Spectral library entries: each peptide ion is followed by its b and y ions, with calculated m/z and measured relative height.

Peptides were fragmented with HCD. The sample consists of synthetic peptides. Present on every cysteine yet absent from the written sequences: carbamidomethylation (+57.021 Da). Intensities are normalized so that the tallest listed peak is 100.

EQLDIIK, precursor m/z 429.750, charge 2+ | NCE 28
147.113 57 y(1)
258.108 7 b(2)
260.197 54 y(2)
301.200 4 y(5)(2+)
365.229 2 y(6)(2+)
373.281 33 y(3)
488.308 85 y(4)
599.304 1 b(5)
601.392 100 y(5)
729.451 4 y(6)

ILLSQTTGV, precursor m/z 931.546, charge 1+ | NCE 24
175.108 1 y(2)
227.175 22 b(2)
276.155 5 y(3)
340.259 21 b(3)
377.203 20 y(4)
427.292 14 b(4)
505.262 51 y(5)
555.350 84 b(5)
592.294 86 y(6)
656.398 100 b(6)
705.378 60 y(7)
757.445 70 b(7)
814.467 46 b(8)
818.462 9 y(8)

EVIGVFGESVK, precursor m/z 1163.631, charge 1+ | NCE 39
147.113 50 y(1)
229.118 85 b(2)
246.181 23 y(2)
333.213 53 y(3)
342.202 14 b(3)
399.224 100 b(4)
462.256 26 y(4)
498.292 16 b(5)
519.277 51 y(5)
666.346 56 y(6)
765.414 8 y(7)
822.436 30 y(8)

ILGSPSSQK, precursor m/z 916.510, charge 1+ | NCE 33
147.113 3 y(1)
227.175 9 b(2)
275.171 6 y(2)
284.197 5 b(3)
362.203 20 y(3)
371.229 6 b(4)
449.235 6 y(4)
468.282 2 b(5)
546.288 100 y(5)
555.314 2 b(6)
633.320 17 y(6)
642.346 2 b(7)
690.342 35 y(7)
770.404 4 b(8)
803.426 17 y(8)

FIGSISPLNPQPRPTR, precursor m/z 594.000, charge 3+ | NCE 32
175.119 4 y(1)
261.160 12 b(2)
318.181 4 b(3)
373.219 2 y(3)
405.213 3 b(4)
426.246 3 y(7)(2+)
483.267 2 y(8)(2+)
539.809 2 y(9)(2+)
588.336 24 y(10)(2+)
631.852 41 y(11)(2+)
688.394 14 y(12)(2+)
731.910 9 y(13)(2+)
760.421 100 y(14)(2+)
816.963 3 y(15)(2+)
851.485 2 y(7)

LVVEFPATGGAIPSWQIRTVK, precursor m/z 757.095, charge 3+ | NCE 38
147.113 4 y(1)
213.160 58 b(2)
312.228 13 b(3)
347.229 1 y(3)
441.271 8 b(4)
503.330 5 y(4)
557.822 11 y(9)(2+)
614.364 2 y(10)(2+)
616.414 4 y(5)
706.904 2 y(13)(2+)
744.473 6 y(6)
757.428 7 y(14)(2+)
792.946 2 y(15)(2+)
841.473 9 y(16)(2+)
915.007 2 y(17)(2+)
930.552 5 y(7)
1017.584 6 y(8)
1114.637 100 y(9)
1227.721 10 y(10)
1298.758 3 y(11)
1355.779 5 y(12)
1412.801 10 y(13)
1513.849 8 y(14)
1584.886 4 y(15)
1681.938 3 y(16)

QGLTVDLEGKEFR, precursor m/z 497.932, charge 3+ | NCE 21
186.087 3 b(2)
299.171 5 b(3)
318.677 8 y(5)(2+)
322.187 6 y(2)
383.198 21 y(6)(2+)
439.740 18 y(7)(2+)
451.230 2 y(3)
497.254 100 y(8)(2+)
546.788 62 y(9)(2+)
597.312 55 y(10)(2+)
614.314 1 b(6)
636.346 3 y(5)
653.854 10 y(11)(2+)
682.364 9 y(12)(2+)
765.389 1 y(6)

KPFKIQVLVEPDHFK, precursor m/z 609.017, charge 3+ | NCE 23
147.113 26 y(1)
226.155 14 b(2)
294.181 20 y(2)
322.164 14 y(5)(2+)
373.223 14 b(3)
421.268 34 b(7)(2+)
431.240 26 y(3)
436.219 9 y(7)(2+)
477.810 83 b(8)(2+)
492.761 11 y(8)(2+)
527.345 37 b(9)(2+)
591.866 34 b(10)(2+)
606.325 17 y(10)(2+)
640.392 14 b(11)(2+)
643.320 100 y(5)
697.906 23 b(12)(2+)
742.461 6 b(6)
766.435 14 b(13)(2+)
772.362 51 y(6)
800.448 14 y(13)(2+)
839.969 20 b(14)(2+)
841.529 14 b(7)
848.975 100 y(14)(2+)
871.431 80 y(7)
954.614 9 b(8)
984.515 31 y(8)
1083.583 9 y(9)

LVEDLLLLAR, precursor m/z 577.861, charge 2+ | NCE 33
175.119 8 y(1)
213.160 43 b(2)
246.156 10 y(2)
342.202 8 b(3)
359.240 17 y(3)
457.229 9 b(4)
472.324 29 y(4)
570.313 4 b(5)
585.408 30 y(5)
683.397 2 b(6)
698.492 20 y(6)
813.519 28 y(7)
942.562 100 y(8)
1041.630 10 y(9)

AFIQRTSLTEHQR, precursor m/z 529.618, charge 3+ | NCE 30
175.119 5 y(1)
219.113 19 b(2)
220.622 4 y(3)(2+)
303.178 4 y(2)
332.197 2 b(3)
335.667 6 y(5)(2+)
392.209 1 y(6)(2+)
440.236 14 y(3)
564.299 7 y(9)(2+)
569.279 10 y(4)
628.329 36 y(10)(2+)
670.327 35 y(5)
684.871 100 y(11)(2+)
717.404 2 b(6)
758.405 13 y(12)(2+)
783.411 3 y(6)
804.436 7 b(7)
870.443 2 y(7)
971.490 1 y(8)
1147.611 2 b(10)

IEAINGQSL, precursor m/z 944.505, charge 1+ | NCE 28
132.102 1 y(1)
219.134 6 y(2)
243.134 29 b(2)
314.171 100 b(3)
347.193 7 y(3)
404.214 4 y(4)
427.255 25 b(4)
518.257 35 y(5)
541.298 18 b(5)
598.320 16 b(6)
631.341 13 y(6)
702.378 14 y(7)
726.378 21 b(7)
813.410 14 b(8)
831.421 3 y(8)